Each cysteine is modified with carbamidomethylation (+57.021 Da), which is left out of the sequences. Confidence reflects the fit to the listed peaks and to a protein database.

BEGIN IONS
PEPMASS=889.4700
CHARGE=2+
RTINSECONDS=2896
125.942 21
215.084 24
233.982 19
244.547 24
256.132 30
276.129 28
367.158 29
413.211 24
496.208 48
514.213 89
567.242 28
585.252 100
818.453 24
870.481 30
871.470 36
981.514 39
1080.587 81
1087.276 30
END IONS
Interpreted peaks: 256.132 [b3], 367.158 [b4-H2O], 496.208 [b5-H2O], 514.213 [b5], 567.242 [b6-H2O], 585.252 [b6], 818.453 [y7], 981.514 [y8], 1080.587 [y9]
Possible peptides:
1) [Delta:H(2)C(2)]-AGTEEAIVYSDIDLKK 0.40
Measured neutral mass: 1776.925 Da

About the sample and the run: The sample is from Homo sapiens. Recorded for this sample: run type: fraction series; material: kidney cortex biopsy, pooled; fraction: gel slice 17. The proteins were cleaved with trypsin. Measurements were performed with Q Exactive HF as the instrument.